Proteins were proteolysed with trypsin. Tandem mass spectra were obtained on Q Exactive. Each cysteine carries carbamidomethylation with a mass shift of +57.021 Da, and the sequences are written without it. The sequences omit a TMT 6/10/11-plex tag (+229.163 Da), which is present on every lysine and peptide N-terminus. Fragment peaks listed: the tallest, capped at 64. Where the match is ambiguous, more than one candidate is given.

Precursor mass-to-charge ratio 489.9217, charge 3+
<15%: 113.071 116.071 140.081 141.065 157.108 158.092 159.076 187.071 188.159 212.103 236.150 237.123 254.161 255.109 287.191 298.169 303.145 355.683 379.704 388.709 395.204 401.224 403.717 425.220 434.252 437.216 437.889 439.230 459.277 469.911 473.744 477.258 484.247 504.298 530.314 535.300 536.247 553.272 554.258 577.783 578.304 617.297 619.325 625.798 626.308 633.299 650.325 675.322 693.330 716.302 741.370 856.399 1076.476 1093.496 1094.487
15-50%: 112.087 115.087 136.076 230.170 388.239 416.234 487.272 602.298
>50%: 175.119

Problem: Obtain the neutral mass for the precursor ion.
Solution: It is 1466.743 Da, since (m/z − 1.00728) × 3 gives that value.

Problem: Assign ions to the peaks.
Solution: 175.119 y1 +R, 298.169 y4²⁺ +TYR, 355.683 y5²⁺ +D, 287.191 b1 +G, 416.234 b2 +E, 487.272 b3 +A, 602.298 b4 +D, 379.704 b5²⁺ +R, 437.216 b6²⁺ +D, 157.108 y1-H2O, 158.092 y1-NH3, 477.258 y3-NH3, 578.304 y4-NH3, 693.330 y5-NH3, 425.220 y6-NH3²⁺, 741.370 b5-NH3, 856.399 b6-NH3, 388.239 a2, 459.277 a3, 484.247 p-NH3³⁺, 159.076 int AD-CO, 187.071 int AD, 536.247 int RDTY, 112.087 imm(R-NH3), 136.076 imm(Y), 230.170 tag ion

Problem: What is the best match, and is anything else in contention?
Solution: GEADRDTYRR
How sure: almost certain, 99%
Close rivals: none close

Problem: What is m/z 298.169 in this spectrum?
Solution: The ion observed at m/z 298.169 is y4²⁺. It represents the last 4 residues (TYRR), charge 2+.

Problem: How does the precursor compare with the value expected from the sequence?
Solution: The calculated m/z equals 489.9216; accordingly, the error equals +0.3 ppm.

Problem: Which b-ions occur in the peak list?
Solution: b1, b2, b3, b4, b5 and b6.